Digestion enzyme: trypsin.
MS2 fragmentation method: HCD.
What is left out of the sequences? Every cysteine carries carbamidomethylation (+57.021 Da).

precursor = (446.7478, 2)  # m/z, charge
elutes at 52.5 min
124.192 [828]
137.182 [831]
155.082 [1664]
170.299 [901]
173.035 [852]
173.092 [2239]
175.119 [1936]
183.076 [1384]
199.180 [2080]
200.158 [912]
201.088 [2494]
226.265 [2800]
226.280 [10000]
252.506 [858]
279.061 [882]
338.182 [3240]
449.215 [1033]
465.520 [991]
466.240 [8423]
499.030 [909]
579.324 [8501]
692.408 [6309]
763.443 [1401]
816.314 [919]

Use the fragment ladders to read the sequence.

For the precursor at m/z 446.7478 in charge state 2+, the neutral mass is 891.481 Da.

y ladder, read from the C-terminal end, beginning with water plus a proton (19.018):
y1 175.119: +156.101 = R
y2 338.182: +163.063 = Y
y3 466.240: +128.058 = Q
y4 579.324: +113.084 = L/I
y5 692.408: +113.084 = L/I
y6 763.443: +71.035 = A
From the final y ion to the full peptide (MH+): 129.05 = E

The spectrum matches EALLQYR, whose calculated mass is 891.481 Da. Caveat: nothing in these steps tells L from I.

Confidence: almost certain
Labelled peaks:
175.12	y1+
338.18	y2+
466.24	y3+
579.32	y4+
692.41	y5+
763.44	y6+
201.09	b2+
449.22	y3-NH3+
183.08	b2-H2O+
173.09	a2+